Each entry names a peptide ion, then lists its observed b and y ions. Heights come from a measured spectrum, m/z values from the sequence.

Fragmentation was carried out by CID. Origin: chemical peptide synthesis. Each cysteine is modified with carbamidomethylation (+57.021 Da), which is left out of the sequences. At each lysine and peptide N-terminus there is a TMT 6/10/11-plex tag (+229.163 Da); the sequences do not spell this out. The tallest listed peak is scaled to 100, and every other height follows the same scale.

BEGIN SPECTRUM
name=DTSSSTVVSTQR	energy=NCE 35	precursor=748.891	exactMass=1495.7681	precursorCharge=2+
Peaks
> 303.1775  4 <y2+>
> 345.1971  59 <b1+>
> 395.7245  8 <y7++>
> 404.2252  8 <y3+>
> 439.2405  3 <y8++>
> 446.2448  23 <b2+>
> 491.2572  29 <y4+>
> 533.2769  20 <b3+>
> 576.7964  1 <y11++>
> 590.3256  28 <y5+>
> 620.3089  21 <b4+>
> 689.3940  29 <y6+>
> 707.3409  17 <b5+>
> 790.4418  49 <y7+>
> 808.3886  42 <b6+>
> 877.4738  27 <y8+>
> 907.4570  80 <b7+>
> 964.5058  33 <y9+>
> 1006.5255  100 <b8+>
> 1051.5378  44 <y10+>
> 1093.5575  24 <b9+>
> 1152.5854  85 <y11+>
> 1194.6051  6 <b10+>
> 1322.6637  23 <b11+>
END SPECTRUM

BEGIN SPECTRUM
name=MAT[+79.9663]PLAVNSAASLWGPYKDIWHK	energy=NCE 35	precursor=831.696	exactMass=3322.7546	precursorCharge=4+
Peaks
> 361.2107  3 <b1+>
> 376.2757  16 <y1+>
> 428.9325  1 <y6+++>
> 432.2478  3 <b2+>
> 464.2661  1 <y5++>
> 483.2869  2 <y7+++>
> 513.3347  8 <y2+>
> 515.6378  28 <y8+++>
> 534.6450  6 <y9+++>
> 596.6714  10 <y10+++>
> 613.2618  7 <b3+>
> 634.3661  6 <y11+++>
> 642.8951  9 <y6++>
> 663.3768  10 <y12+++>
> 687.0558  9 <y13+++>
> 699.4139  12 <y3+>
> 710.3146  7 <b4+>
> 724.4268  5 <y7++>
> 739.7455  9 <y15+++>
> 772.9531  27 <y8++>
> 777.7598  10 <y16+++>
> 801.4639  83 <y9++>
> 810.7827  57 <y17+++>
> 812.4980  21 <y4+>
> 823.3986  4 <b5+>
> 834.4617  2 <y18+++>
> 894.4357  100 <b6+>
> 904.5073  52 <y20+++>
> 927.5250  3 <y5+>
> 951.0455  12 <y11++>
> 964.8453  2 <y21+++>
> 983.5027  5 <b22+++>
> 988.5244  3 <y22+++>
> 993.5042  19 <b7+>
> 994.5615  39 <y12++>
> 1030.0801  27 <y13++>
> 1065.5986  10 <y14++>
> 1107.5471  5 <b8+>
> 1109.1146  13 <y15++>
> 1166.1361  12 <y16++>
> 1194.5791  1 <b9+>
> 1215.6703  4 <y17++>
> 1256.6392  2 <b19++>
> 1265.6162  2 <b10+>
> 1284.7828  2 <y6+>
> 1313.1813  1 <b20++>
> 1336.6533  2 <b11+>
> 1406.2209  3 <b21++>
> 1536.7694  1 <b13+>
END SPECTRUM

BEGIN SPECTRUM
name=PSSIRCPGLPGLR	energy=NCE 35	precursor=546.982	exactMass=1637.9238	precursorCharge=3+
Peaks
> 175.1190  14 <y1+>
> 288.2030  1 <y2+>
> 345.2245  4 <y3+>
> 355.2214  2 <y7++>
> 385.7397  44 <b5++>
> 414.2550  3 <b2+>
> 435.2367  4 <y8++>
> 442.2773  36 <y4+>
> 465.7551  26 <b6++>
> 501.2870  15 <b3+>
> 513.2873  10 <y9++>
> 514.2814  6 <b7++>
> 555.3613  4 <y5+>
> 569.8293  4 <y10++>
> 599.3342  61 <b9++>
> 612.3828  12 <y6+>
> 613.3453  11 <y11++>
> 614.3711  16 <b4+>
> 647.8606  9 <b10++>
> 656.8613  11 <y12++>
> 676.3713  100 <b11++>
> 709.4355  55 <y7+>
> 732.9133  68 <b12++>
> 770.4722  2 <b5+>
> 869.4662  18 <y8+>
> 1197.6611  2 <b9+>
END SPECTRUM

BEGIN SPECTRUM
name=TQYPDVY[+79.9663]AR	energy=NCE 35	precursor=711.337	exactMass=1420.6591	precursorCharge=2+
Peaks
> 246.1561  2 <y2+>
> 331.2179  9 <b1+>
> 459.2765  22 <b2+>
> 489.1857  7 <y3+>
> 588.2542  100 <y4+>
> 622.3398  44 <b3+>
> 703.2811  57 <y5+>
> 800.3339  50 <y6+>
> 834.4195  99 <b5+>
> 933.4879  16 <b6+>
> 963.3972  17 <y7+>
> 1176.5176  5 <b7+>
> 1247.5547  10 <b8+>
END SPECTRUM

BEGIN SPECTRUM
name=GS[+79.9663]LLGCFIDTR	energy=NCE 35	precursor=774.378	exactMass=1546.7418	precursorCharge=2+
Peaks
> 276.1666  51 <y2+>
> 287.1917  3 <b1+>
> 391.1936  3 <y3+>
> 454.1900  5 <b2+>
> 491.2448  2 <y8++>
> 504.2776  3 <y4+>
> 567.2741  3 <b3+>
> 631.2859  4 <y10++>
> 651.3461  8 <y5+>
> 680.3582  100 <b4+>
> 737.3796  17 <b5+>
> 811.3767  6 <y6+>
> 868.3982  24 <y7+>
> 897.4103  4 <b6+>
> 981.4822  13 <y8+>
> 1044.4786  4 <b7+>
> 1094.5663  21 <y9+>
> 1157.5627  7 <b8+>
> 1261.5647  1 <y10+>
> 1272.5897  53 <b9+>
> 1373.6373  3 <b10+>
END SPECTRUM

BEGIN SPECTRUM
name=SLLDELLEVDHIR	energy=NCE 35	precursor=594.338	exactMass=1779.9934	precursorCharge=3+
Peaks
> 175.1190  2 <y1+>
> 213.1346  4 <y3++>
> 270.6481  3 <y4++>
> 288.2030  11 <y2+>
> 320.1823  8 <y5++>
> 384.7036  13 <y6++>
> 425.2619  27 <y3+>
> 430.2863  6 <b2+>
> 441.2456  34 <y7++>
> 497.7876  14 <y8++>
> 540.2889  52 <y4+>
> 543.3704  15 <b3+>
> 562.3090  8 <y9++>
> 619.8224  1 <y10++>
> 639.3573  66 <y5+>
> 658.3973  27 <b4+>
> 747.4061  11 <b11++>
> 768.3999  100 <y6+>
> 787.4399  98 <b5+>
> 803.9481  17 <b12++>
> 881.4839  40 <y7+>
> 900.5240  89 <b6+>
> 994.5680  3 <y8+>
> 1013.6080  12 <b7+>
> 1142.6506  7 <b8+>
> 1241.7190  1 <b9+>
> 1356.7460  3 <b10+>
END SPECTRUM

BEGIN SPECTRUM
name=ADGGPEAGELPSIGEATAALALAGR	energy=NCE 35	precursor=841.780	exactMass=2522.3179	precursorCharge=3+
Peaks
> 301.2073  2 <b1+>
> 303.1775  19 <y3+>
> 371.7321  1 <y8++>
> 416.2343  35 <b2+>
> 422.2560  1 <y9++>
> 457.7745  3 <y10++>
> 473.2557  5 <b3+>
> 487.2987  38 <y5+>
> 522.2958  4 <y11++>
> 530.2772  8 <b4+>
> 550.8066  4 <y12++>
> 600.3828  29 <y6+>
> 607.3486  5 <y13++>
> 627.3300  3 <b5+>
> 650.8646  5 <y14++>
> 671.4199  38 <y7+>
> 699.3910  74 <y15++>
> 742.4570  30 <y8+>
> 756.3726  40 <b6+>
> 820.4543  27 <y17++>
> 827.4097  35 <b7+>
> 848.9650  3 <y18++>
> 884.4312  5 <b8+>
> 914.5418  16 <y10+>
> 949.0049  5 <y20++>
> 997.5313  5 <y21++>
> 1013.4737  38 <b9+>
> 1043.5844  11 <y11+>
> 1100.6058  52 <y12+>
> 1126.5577  100 <b10+>
> 1213.6899  5 <y13+>
> 1300.7219  2 <y14+>
> 1310.6426  2 <b12+>
> 1397.7747  23 <y15+>
> 1423.7267  8 <b13+>
> 1510.8588  1 <y16+>
END SPECTRUM

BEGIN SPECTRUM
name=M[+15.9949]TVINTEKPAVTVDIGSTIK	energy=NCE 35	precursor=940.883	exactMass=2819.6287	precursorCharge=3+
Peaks
> 376.2757  25 <y1+>
> 489.3598  12 <y2+>
> 677.4395  12 <y4+>
> 696.4020  50 <b8++>
> 734.4610  62 <y5+>
> 780.4470  12 <b10++>
> 829.9812  25 <b11++>
> 847.5450  88 <y6+>
> 880.5051  25 <b12++>
> 894.0558  50 <y13++>
> 905.4964  38 <b6+>
> 962.5720  38 <y7+>
> 987.5527  100 <b14++>
> 1009.1009  12 <y15++>
> 1034.5389  12 <b7+>
> 1044.0947  25 <b15++>
> 1061.6404  25 <y8+>
> 1066.1223  38 <y16++>
> 1072.6055  12 <b16++>
> 1122.6644  38 <y17++>
> 1162.6881  50 <y9+>
> 1172.1986  12 <y18++>
> 1222.7224  38 <y19++>
> 1261.7565  12 <y10+>
> 1332.7936  38 <y11+>
> 1429.8463  50 <y12+>
END SPECTRUM

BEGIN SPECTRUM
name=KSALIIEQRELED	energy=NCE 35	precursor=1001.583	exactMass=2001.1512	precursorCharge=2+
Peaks
> 542.8784  2 <b6++>
> 587.4281  11 <b1+>
> 607.3997  3 <b7++>
> 661.3151  2 <y5+>
> 671.4290  7 <b8++>
> 674.4601  6 <b2+>
> 745.4973  8 <b3+>
> 749.4795  8 <b9++>
> 789.3737  17 <y6+>
> 814.0008  18 <b10++>
> 858.5813  16 <b4+>
> 870.5428  20 <b11++>
> 918.4163  7 <y7+>
> 935.0641  100 <b12++>
> 971.6653  24 <b5+>
> 1031.5004  8 <y8+>
> 1084.7494  15 <b6+>
> 1144.5845  6 <y9+>
> 1213.7920  37 <b7+>
> 1257.6685  5 <y10+>
> 1328.7056  5 <y11+>
> 1341.8506  3 <b8+>
> 1415.7377  15 <y12+>
END SPECTRUM

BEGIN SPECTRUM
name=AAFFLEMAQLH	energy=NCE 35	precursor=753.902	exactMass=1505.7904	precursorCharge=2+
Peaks
> 269.1608  19 <y2+>
> 301.2073  2 <b1+>
> 364.6734  2 <y6++>
> 372.2444  5 <b2+>
> 397.2194  4 <y3+>
> 421.2155  1 <y7++>
> 468.2565  5 <y4+>
> 519.3129  13 <b3+>
> 599.2970  22 <y5+>
> 603.8024  4 <y10++>
> 666.3813  26 <b4+>
> 728.3396  3 <y6+>
> 779.4653  21 <b5+>
> 841.4236  6 <y7+>
> 908.5079  95 <b6+>
> 988.4921  4 <y8+>
> 1039.5485  26 <b7+>
> 1110.5856  41 <b8+>
> 1135.5604  4 <y9+>
> 1206.5975  3 <y10+>
> 1238.6440  86 <b9+>
> 1351.7281  100 <b10+>
END SPECTRUM

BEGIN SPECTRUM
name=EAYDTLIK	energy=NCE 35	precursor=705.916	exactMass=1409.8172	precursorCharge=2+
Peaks
> 359.2128  35 <b1+>
> 376.2757  100 <y1+>
> 430.2499  27 <b2+>
> 489.3598  55 <y2+>
> 593.3132  34 <b3+>
> 602.4438  15 <y3+>
> 708.3402  8 <b4+>
> 809.3879  16 <b5+>
> 818.5185  17 <y5+>
> 922.4719  39 <b6+>
> 981.5818  25 <y6+>
> 1035.5560  98 <b7+>
> 1052.6189  32 <y7+>
END SPECTRUM

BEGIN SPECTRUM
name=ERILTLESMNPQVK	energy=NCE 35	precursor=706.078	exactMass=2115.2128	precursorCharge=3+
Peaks
> 350.7314  50 <y4++>
> 376.2757  86 <y1+>
> 407.7528  7 <y5++>
> 473.2731  7 <y6++>
> 475.3441  100 <y2+>
> 478.3105  7 <b6++>
> 542.8318  64 <b7++>
> 586.3478  100 <b8++>
> 603.4027  29 <y3+>
> 628.3979  14 <b3+>
> 637.8524  36 <y9++>
> 651.8681  57 <b9++>
> 688.3763  57 <y10++>
> 708.8895  21 <b10++>
> 741.4821  7 <b4+>
> 757.4160  14 <b11++>
> 814.4984  36 <y5+>
> 821.4452  57 <b12++>
> 842.5297  14 <b5+>
> 870.9794  36 <b13++>
> 879.5109  7 <y13++>
> 955.6138  7 <b6+>
> 1032.5709  7 <y7+>
> 1084.6564  14 <b7+>
> 1171.6884  14 <b8+>
> 1302.7289  21 <b9+>
> 1416.7719  36 <b10+>
END SPECTRUM